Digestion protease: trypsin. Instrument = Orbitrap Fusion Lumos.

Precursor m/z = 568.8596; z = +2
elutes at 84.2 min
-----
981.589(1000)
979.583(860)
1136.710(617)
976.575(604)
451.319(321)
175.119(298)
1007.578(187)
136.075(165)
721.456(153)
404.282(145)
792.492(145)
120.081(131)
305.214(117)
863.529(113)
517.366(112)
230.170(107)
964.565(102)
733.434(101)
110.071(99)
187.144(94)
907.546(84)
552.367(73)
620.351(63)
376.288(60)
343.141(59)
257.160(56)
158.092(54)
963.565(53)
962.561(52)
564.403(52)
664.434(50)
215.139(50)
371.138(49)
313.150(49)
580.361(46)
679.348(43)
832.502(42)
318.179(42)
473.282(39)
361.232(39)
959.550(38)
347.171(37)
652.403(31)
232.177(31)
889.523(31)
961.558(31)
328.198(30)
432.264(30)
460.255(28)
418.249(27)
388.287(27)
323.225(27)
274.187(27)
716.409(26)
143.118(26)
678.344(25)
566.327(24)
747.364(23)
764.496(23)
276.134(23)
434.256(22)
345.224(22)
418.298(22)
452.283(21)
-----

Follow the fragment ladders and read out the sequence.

Precursor at m/z 568.8596 and 2+, hence neutral mass 1135.705 Da.

We read the y series from the C-terminus, starting from water plus a proton (19.018):
y1 175.119: +156.101 = R
y2 274.187: +99.068 = V
y3 345.224: +71.037 = A
y? 473.282: +128.058 = tentatively Q, or A + G, order unknown
y? 620.351: +147.069 = F
y? 733.434: +113.083 = L/I
MH+ minus the last y ion: 403.28 = V with the terminal +304.21

The b-ion series, read from the N-terminus, with a start of 1.007 (one proton):
b1 404.282: +403.275 = V with the terminal +304.21
b2 517.366: +113.084 = L/I
b3 664.434: +147.068 = F
b4 721.456: +57.022 = G
b5 792.492: +71.036 = A
b6 863.529: +71.037 = A
Remainder from the last b ion to MH+ minus water: 255.17 = tentatively R + V, order unknown

Peptide matched to the spectrum: [+304.2071]-VLFGAAVR, computed mass 1135.704 Da. These steps cannot tell L from I.

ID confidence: firm
Matched peaks: 175.119 [y1]; 274.187 [y2]; 345.224 [y3]; 473.282 [y5]; 620.351 [y6]; 733.434 [y7]; 404.282 [b1]; 517.366 [b2]; 664.434 [b3]; 721.456 [b4]; 792.492 [b5]; 863.529 [b6]; 158.092 [y1-17]; 257.160 [y2-17]; 328.198 [y3-17]; 716.409 [y7-17]; 376.288 [a1]; 764.496 [a5]; 1136.710 [p]; 276.134 [int FGA]; 318.179 [int LFG]; 347.171 [int FGAA]; 120.081 [F immonium]; 305.214 [tag ion]